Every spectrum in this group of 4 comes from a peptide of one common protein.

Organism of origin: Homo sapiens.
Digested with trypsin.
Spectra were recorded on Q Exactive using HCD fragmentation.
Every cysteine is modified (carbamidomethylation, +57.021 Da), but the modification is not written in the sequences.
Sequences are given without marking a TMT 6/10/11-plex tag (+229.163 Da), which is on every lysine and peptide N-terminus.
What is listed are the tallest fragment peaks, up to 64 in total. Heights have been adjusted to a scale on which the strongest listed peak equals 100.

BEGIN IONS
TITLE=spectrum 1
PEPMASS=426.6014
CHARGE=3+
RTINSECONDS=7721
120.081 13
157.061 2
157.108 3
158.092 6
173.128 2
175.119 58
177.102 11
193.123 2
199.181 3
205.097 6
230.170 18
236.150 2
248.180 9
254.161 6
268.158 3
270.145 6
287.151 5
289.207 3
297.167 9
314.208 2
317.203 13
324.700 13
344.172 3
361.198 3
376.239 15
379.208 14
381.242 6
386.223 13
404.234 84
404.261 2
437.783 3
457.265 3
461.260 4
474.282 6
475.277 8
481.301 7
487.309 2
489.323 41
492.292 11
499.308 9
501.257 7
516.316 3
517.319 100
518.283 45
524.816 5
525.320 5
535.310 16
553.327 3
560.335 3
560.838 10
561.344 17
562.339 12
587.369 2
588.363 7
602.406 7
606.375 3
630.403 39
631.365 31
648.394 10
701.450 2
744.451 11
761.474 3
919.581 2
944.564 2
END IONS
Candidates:
1. SSLLLGFRR (confident)
Fragment assignments: 120.081: immonium F; 157.108: y1-H2O; 158.092: y1-NH3; 175.119: y1; 177.102: int. GF-CO; 205.097: int. GF; 230.170: cleaved tag; 268.158: y4++; 289.207: a1; 314.208: int. SLL; 317.203: b1; 324.700: y5++; 361.198: int. GFR; 376.239: a2; 381.242: y6++; 386.223: b2-H2O; 404.234: b2; 437.783: y7++; 461.260: y3-NH3; 474.282: int. LGFR; 481.301: y8++; 489.323: a3; 499.308: b3-H2O; 517.319: b3; 518.283: y4-NH3; 535.310: y4; 602.406: a4; 630.403: b4; 631.365: y5-NH3; 648.394: y5; 744.451: y6-NH3; 761.474: y6; 944.564: y8-NH3

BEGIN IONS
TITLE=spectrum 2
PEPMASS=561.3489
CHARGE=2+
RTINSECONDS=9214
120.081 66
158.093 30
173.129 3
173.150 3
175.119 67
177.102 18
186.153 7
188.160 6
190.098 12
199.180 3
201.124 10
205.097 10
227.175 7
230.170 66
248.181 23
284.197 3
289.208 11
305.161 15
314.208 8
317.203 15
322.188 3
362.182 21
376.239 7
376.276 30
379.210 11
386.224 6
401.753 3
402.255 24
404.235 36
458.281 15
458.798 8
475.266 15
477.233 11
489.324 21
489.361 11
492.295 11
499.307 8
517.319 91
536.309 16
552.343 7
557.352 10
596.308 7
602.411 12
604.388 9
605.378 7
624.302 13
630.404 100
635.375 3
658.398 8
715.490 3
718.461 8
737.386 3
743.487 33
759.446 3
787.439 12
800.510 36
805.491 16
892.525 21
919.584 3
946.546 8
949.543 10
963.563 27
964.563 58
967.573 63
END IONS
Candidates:
1. SSLLLGFR (confident)
Fragment assignments: 120.081: immonium F; 158.093: y1-NH3; 173.129: int. SL-CO; 175.119: y1; 177.102: int. GF-CO; 199.180: int. LL-CO; 201.124: int. SL; 205.097: int. GF; 227.175: int. LL; 230.170: cleaved tag; 284.197: int. LLG; 289.208: a1; 305.161: y2-NH3; 314.208: int. SLL; 317.203: b1; 322.188: y2; 362.182: y3-NH3; 376.239: a2; 379.210: y3; 386.224: b2-H2O; 404.235: b2; 475.266: y4-NH3; 489.324: a3; 492.295: y4; 499.307: b3-H2O; 517.319: b3; 552.343: precursor-H2O++; 602.411: a4; 605.378: y5; 630.404: b4; 715.490: a5; 718.461: y6; 743.487: b5; 800.510: b6; 805.491: y7

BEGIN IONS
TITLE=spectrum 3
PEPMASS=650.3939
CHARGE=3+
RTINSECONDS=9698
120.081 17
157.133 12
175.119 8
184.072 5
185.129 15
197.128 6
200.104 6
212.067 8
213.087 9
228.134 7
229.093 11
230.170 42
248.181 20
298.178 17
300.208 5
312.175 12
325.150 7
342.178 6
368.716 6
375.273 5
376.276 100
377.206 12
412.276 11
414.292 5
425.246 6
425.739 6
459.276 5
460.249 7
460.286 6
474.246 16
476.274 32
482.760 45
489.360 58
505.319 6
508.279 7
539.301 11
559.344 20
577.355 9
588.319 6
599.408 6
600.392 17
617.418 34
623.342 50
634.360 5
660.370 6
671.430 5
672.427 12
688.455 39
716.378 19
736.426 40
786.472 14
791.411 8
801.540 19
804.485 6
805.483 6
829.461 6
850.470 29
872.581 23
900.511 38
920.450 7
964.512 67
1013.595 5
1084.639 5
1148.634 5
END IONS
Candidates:
1. M[Oxidation]VFINNIALAQIK (confident)
Fragment assignments: 120.081: immonium F; 157.133: int. IA-CO; 185.129: int. IA; 200.104: int. AQ; 228.134: int. IN; 229.093: int. NN; 230.170: cleaved tag; 342.178: int. INN; 376.276: y1; 377.206: b1; 412.276: b2-CH4SO; 476.274: b2; 489.360: y2; 559.344: b3-CH4SO; 599.408: y3-H2O; 600.392: y3-NH3; 617.418: y3; 623.342: b3; 671.430: y4-NH3; 672.427: b4-CH4SO; 688.455: y4; 736.426: b4; 786.472: b5-CH4SO; 801.540: y5; 850.470: b5; 872.581: y6; 900.511: b6-CH4SO; 964.512: b6; 1013.595: b7-CH4SO; 1084.639: b8-CH4SO; 1148.634: b8

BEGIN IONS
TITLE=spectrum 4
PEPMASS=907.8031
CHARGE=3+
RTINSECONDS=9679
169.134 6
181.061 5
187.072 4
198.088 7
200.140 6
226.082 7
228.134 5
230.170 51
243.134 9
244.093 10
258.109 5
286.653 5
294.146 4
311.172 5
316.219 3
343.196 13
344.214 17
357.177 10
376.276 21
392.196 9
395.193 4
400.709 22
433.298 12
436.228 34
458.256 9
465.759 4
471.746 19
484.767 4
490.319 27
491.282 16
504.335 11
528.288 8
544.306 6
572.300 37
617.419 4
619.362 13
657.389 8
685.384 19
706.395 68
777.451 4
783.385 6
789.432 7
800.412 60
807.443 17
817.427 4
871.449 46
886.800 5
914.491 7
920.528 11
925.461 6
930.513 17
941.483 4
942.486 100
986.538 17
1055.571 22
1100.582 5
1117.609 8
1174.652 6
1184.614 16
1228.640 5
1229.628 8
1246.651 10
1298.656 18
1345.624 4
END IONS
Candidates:
1. NNNIDAAIENIENM[Oxidation]LTSENK (probable)
Fragment assignments: 187.072: int. DA; 200.140: int. NI-CO; 226.082: int. EN-H2O; 228.134: int. NI; 230.170: cleaved tag; 243.134: int. IE; 244.093: int. EN; 258.109: int. DAA; 316.219: a1; 344.214: b1; 357.177: int. IEN; 376.276: y1; 458.256: b2; 490.319: y2; 544.306: a3; 572.300: b3; 619.362: y3; 657.389: a4; 685.384: b4; 706.395: y4; 783.385: b5-NH3; 789.432: y5-H2O; 800.412: b5; 807.443: y5; 871.449: b6; 914.491: a7; 920.528: y6; 925.461: b7-NH3; 942.486: b7; 1055.571: b8; 1117.609: y8-CH4SO; 1184.614: b9; 1246.651: y9-CH4SO; 1298.656: b10

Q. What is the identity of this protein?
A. Leucine-rich PPR motif-containing protein, mitochondrial (LRPPRC, P42704).

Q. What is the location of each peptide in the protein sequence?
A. SSLLLGFR (542-549), SSLLLGFRR (542-550), MVFINNIALAQIK (1177-1189), NNNIDAAIENIENMLTSENK (1190-1209).

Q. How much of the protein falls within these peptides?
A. 3% (42 of 1394 residues).